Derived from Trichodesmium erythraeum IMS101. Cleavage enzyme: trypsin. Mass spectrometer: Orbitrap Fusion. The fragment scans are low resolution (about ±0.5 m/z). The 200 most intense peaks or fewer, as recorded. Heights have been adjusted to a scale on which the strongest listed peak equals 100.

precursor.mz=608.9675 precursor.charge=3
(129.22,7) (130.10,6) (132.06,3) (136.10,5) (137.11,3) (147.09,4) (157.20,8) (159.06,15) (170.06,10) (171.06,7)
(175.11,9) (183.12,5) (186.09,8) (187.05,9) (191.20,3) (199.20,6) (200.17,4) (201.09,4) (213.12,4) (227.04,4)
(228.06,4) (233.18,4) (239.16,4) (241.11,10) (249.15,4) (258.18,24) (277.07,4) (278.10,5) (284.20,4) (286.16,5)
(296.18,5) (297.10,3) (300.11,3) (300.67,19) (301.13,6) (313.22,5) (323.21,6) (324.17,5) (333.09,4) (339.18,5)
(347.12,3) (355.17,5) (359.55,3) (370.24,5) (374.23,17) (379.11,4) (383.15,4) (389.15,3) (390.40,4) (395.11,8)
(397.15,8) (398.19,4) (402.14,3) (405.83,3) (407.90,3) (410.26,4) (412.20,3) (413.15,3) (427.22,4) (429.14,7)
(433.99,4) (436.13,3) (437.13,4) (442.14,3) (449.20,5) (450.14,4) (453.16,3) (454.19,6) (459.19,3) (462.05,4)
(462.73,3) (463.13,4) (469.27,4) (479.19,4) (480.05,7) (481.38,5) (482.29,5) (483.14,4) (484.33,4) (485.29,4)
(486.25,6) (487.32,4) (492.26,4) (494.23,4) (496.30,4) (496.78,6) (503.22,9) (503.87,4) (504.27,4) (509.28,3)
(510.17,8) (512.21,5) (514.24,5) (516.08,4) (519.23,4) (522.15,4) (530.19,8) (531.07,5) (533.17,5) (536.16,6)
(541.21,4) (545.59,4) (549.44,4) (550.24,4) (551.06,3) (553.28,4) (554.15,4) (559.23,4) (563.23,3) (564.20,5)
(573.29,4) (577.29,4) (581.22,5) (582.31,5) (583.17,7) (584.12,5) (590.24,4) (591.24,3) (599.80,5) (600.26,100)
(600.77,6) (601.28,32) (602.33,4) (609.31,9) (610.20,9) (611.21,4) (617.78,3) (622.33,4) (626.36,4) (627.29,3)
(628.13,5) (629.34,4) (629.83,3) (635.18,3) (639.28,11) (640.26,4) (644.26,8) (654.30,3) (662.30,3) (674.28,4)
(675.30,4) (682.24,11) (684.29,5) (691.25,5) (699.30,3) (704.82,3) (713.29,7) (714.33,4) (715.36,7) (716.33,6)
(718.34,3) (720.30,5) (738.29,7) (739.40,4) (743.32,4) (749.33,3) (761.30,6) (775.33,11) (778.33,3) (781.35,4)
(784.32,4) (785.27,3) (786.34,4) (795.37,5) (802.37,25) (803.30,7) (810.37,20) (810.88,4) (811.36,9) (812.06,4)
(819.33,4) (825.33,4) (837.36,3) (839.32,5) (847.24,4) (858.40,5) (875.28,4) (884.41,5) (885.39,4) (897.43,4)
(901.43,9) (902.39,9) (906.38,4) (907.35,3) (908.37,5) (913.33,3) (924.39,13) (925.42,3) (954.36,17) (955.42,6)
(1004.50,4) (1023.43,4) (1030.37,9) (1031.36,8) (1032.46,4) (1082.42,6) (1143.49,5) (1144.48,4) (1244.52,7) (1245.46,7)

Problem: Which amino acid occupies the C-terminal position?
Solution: Arginine, symbol R.

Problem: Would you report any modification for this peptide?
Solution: Nope.

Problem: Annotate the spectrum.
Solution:
175.11 y1
374.23 y3
503.22 y4
600.26 y5
300.67 y5 2+
715.36 y6
802.37 y7
901.43 y8
1030.37 y9
1143.49 y10
286.16 b2
187.05 b3 2+
581.22 b5
682.24 b6
795.37 b7
924.39 b8
258.18 a2
159.06 W immonium
803.30 y7 13C
925.42 b8 13C
1144.48 y10 13C

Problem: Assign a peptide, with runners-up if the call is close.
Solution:
#1 WVSAHTIEVSDPEQAR (99%)

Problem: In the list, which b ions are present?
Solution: b2, b3, b5, b6, b7 and b8.

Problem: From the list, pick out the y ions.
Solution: y1, y3, y4, y5, y6, y7, y8, y9 and y10.

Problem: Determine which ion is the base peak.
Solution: At m/z 600.26 the ion is y5, which denotes the last 5 residues (PEQAR), charge 1+.